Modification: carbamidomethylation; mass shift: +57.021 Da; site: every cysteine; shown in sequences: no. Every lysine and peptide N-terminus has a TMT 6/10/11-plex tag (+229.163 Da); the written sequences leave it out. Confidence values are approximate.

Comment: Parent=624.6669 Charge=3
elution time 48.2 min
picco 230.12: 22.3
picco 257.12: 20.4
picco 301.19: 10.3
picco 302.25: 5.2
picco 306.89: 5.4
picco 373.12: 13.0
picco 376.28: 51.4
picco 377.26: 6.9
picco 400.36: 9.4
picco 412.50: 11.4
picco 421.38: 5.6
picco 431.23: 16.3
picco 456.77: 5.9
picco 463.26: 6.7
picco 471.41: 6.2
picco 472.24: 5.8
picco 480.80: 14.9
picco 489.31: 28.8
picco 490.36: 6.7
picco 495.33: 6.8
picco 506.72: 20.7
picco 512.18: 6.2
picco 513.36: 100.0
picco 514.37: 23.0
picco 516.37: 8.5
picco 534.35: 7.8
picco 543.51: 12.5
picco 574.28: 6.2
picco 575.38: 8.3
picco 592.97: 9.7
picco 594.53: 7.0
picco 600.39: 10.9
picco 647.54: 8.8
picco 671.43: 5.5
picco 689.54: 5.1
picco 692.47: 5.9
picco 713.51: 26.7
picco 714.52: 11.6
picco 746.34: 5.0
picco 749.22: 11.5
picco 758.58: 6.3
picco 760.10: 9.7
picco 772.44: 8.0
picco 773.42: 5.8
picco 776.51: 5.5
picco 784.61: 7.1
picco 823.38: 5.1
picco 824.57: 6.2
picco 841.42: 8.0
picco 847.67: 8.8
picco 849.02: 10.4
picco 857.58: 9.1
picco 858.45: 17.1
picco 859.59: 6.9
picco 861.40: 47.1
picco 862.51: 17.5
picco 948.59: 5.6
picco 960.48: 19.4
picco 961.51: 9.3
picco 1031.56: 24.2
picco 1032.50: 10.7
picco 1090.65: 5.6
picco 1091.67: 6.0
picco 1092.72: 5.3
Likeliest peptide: VCPCDVAQTVHK 99%
Molecular formula: C74[13C]8H136N20[15N]2O23S2
Precursor error: -0.6 ppm
Matched intensity: 66%
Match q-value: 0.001
Matched peaks: [(257.12, "y2^2"), (301.19, "a1"), (306.89, "y3^2"), (376.28, "y1"), (377.26, "y1 isotope"), (421.38, "y5^2"), (431.23, "b5^2"), (456.77, "y6^2"), (480.80, "b6^2"), (489.31, "b2"), (490.36, "b2 isotope"), (495.33, "y2-H2O"), (506.72, "y7^2"), (513.36, "y2"), (514.37, "y2 isotope"), (516.37, "b7^2"), (671.43, "b10-H2O^2"), (692.47, "y10^2"), (713.51, "y4"), (714.52, "y4 isotope"), (746.34, "b4"), (749.22, "b11^2"), (772.44, "y11^2"), (824.57, "y5-NH3"), (841.42, "y5"), (861.40, "b5"), (862.51, "b5 isotope"), (960.48, "b6"), (961.51, "b6 isotope"), (1031.56, "b7"), (1032.50, "b7 isotope")]

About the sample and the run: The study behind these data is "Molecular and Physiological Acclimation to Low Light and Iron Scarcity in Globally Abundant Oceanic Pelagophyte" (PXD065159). The biological source of the sample is Pelagomonas calceolata. The sample: strain: CCMP1756; material: cells; medium: Aquil synthetic seawater; mixed conditions: iron replete, deplete and resupply at high and low light, day and night, plus pooled reference; fraction: 10. Cleavage enzyme: trypsin. Setup: LTQ Orbitrap Velos, CID. Low-resolution MS/MS; allow 0.5 m/z on fragment masses.